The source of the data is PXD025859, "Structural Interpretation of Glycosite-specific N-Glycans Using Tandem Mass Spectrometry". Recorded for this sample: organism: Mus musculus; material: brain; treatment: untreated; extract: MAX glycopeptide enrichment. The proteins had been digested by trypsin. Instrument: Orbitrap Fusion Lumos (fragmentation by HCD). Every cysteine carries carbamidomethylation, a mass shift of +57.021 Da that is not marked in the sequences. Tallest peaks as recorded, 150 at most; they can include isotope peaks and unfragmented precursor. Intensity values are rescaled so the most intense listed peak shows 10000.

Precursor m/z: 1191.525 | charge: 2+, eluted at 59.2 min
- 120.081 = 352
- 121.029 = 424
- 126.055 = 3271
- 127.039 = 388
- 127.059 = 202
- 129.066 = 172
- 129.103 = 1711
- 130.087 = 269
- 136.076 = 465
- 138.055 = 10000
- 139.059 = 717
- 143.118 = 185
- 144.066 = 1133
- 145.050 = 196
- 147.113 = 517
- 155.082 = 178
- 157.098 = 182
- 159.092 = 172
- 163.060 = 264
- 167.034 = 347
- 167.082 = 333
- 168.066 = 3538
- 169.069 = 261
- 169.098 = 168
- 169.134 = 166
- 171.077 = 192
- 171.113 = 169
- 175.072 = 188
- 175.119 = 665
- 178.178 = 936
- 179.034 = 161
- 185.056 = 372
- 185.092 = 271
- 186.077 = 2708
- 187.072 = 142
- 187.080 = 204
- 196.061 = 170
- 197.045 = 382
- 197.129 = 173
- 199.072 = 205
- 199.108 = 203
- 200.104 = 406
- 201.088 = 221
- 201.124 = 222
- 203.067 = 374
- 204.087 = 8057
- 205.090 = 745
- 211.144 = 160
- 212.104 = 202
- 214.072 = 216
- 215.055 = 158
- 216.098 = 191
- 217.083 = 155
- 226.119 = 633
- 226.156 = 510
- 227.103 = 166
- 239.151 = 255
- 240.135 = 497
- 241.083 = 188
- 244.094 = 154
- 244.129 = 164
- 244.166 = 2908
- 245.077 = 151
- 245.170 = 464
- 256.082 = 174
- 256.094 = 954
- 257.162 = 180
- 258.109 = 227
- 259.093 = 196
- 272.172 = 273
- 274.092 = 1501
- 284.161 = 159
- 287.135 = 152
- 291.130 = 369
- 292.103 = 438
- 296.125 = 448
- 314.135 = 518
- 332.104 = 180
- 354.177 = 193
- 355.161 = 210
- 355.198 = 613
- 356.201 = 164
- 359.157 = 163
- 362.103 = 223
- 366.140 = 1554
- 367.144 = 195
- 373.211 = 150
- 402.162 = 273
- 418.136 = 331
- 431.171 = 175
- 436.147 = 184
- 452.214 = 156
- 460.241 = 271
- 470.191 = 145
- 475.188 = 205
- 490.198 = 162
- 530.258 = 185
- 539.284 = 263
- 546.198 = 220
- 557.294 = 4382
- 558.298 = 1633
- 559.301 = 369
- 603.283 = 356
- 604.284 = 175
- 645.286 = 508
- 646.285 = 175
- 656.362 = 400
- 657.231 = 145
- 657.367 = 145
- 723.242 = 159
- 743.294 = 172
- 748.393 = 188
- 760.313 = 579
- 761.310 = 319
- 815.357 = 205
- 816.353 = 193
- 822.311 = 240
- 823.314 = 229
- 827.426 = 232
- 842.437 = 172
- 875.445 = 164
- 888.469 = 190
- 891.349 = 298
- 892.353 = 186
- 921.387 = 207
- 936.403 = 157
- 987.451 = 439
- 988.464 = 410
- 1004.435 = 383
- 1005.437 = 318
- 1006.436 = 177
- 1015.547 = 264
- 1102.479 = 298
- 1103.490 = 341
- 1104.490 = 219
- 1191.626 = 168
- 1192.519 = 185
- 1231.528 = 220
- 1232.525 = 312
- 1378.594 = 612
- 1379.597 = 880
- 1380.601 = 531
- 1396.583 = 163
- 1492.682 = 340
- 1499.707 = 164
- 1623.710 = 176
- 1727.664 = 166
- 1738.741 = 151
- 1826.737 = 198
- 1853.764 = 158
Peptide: DSAQKDDMIFEDCGNVPSEPK, very high, 99%
PTMs: only the fixed ones | Elemental formula: C98H152N26O39S2 | Share of listed intensity explained: 33% | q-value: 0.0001 | Taxon: Mus musculus | Order not fixed by the main ion series: D1-S2, A3-Q4, G14-N15
Explained peaks: y5 (557.294) | y2 (244.166) | y1-H2O (129.103) | y5 iso1 (558.298) | b3-H2O (256.094) | y12 iso1 (1379.597) | y3-H2O (355.198) | y12 (1378.594) | b7 (760.313) | y12 iso2 (1380.601) | int PSE (314.135) | y1 (147.113) | y2-H2O (226.156) | b6 (645.286) | y2 iso1 (245.170) | int PSE-H2O (296.125) | y9 (987.451) | y6 (656.362) | b9 (1004.435) | b2 (203.067) | b2-H2O (185.056) | y5 iso2 (559.301) | immonium F (120.081) | y10 iso1 (1103.490) | b7 iso1 (761.310) | b9 iso1 (1005.437) | y11 iso1 (1232.525) | y10 (1102.479) | b8 (891.349) | b4 (402.162) | y4 (460.241) | y1-NH3 (130.087) | y5-H2O (539.284) | y8 (827.426) | int DDM (362.103) | y11 (1231.528) | y10 iso2 (1104.490) | int DDMI (475.188) | a2 (175.072) | b8 iso1 (892.353) | b5 (530.258) | int CGN (332.104) | b9 iso2 (1006.436) | b6 iso1 (646.285) | int CGNV (431.171) | y3-H2O iso1 (356.201) | int KDD (359.157) | int KDDM (490.198) | int VPS (284.161) | int SAQ (287.135) | y3 (373.211) | y6 iso1 (657.367)